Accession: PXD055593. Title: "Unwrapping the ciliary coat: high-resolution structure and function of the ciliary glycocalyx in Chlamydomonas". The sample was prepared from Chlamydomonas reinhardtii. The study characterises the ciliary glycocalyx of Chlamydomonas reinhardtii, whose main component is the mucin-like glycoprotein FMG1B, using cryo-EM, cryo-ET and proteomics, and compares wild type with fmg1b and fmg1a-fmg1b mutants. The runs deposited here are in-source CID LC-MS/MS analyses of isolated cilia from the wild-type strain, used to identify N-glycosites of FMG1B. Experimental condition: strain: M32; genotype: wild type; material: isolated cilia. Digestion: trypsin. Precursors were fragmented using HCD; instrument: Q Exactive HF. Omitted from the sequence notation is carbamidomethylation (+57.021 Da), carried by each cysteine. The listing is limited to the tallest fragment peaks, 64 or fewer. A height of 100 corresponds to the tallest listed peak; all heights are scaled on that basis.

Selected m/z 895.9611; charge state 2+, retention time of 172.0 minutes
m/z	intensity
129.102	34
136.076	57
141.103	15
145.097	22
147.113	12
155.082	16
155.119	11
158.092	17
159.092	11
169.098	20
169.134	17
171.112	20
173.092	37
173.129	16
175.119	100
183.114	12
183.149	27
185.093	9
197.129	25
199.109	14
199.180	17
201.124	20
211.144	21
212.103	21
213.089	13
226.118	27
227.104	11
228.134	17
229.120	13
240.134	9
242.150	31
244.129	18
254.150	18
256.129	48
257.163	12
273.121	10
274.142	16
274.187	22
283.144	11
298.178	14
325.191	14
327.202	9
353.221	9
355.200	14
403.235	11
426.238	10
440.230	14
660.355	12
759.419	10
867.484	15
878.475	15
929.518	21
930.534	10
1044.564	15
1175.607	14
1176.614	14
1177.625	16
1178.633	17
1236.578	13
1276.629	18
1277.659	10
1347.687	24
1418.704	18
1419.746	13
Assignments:
a2: 145.10
b2-H2O: 155.08
y1-NH3: 158.09
W immonium: 159.09
b2: 173.09
y1: 175.12
internal AAT-H2O: 226.12
internal VAA: 242.15
internal AAT: 244.13
b3-H2O: 256.13
y2-NH3: 273.12
b3: 274.14
b4-H2O: 355.20
y3: 403.24
b5-H2O: 426.24
y5: 660.36
y6: 759.42
y8: 929.52
y9: 1044.56
y10: 1175.61
y10 13C: 1176.61
y10 13C2: 1177.63
y10 13C3: 1178.63
y11: 1276.63
y12: 1347.69
y13: 1418.70
Proposed peptide: TATVAATMDAVVWALDR, probability 99%
Molecular formula: C78H127N21O25S; Bond coverage: 12 of 16; Observed mass: 1789.908 Da; Order not fixed by the main ion series: T1-A2, A10-V11, W13-A14, L15-D16